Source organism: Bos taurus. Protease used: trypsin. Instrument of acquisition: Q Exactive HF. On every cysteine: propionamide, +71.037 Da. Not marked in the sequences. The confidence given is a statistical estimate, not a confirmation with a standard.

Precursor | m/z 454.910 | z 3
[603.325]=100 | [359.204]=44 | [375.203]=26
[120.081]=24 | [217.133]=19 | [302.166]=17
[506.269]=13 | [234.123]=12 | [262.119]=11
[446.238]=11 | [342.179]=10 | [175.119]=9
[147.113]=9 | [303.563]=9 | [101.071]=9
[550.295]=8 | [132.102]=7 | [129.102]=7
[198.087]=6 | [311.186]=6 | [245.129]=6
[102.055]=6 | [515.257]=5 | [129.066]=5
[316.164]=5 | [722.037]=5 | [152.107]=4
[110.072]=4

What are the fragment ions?
175.12 is y1 +R; 359.20 is y3 +PS; 506.27 is y4 +F; 603.33 is y5 +P; 302.17 is y5++; 262.12 is b2 +NF; 375.20 is b3 +L; 446.24 is b4 +A; 342.18 is y3-NH3; 515.26 is b5-H2O; 234.12 is a2; 217.13 is int(PF-CO); 245.13 is int(PF); 101.07 is immonium Q; 120.08 is immonium F

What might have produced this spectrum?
{"NFLASQVPFPSR": 0.99}

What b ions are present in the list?
b2, b3 and b4.

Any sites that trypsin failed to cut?
Zero.

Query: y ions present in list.
y1, y3, y4 and y5.

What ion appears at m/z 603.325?
The ion at m/z 603.325 is y5, corresponding to the last 5 residues (PFPSR), charge 1+.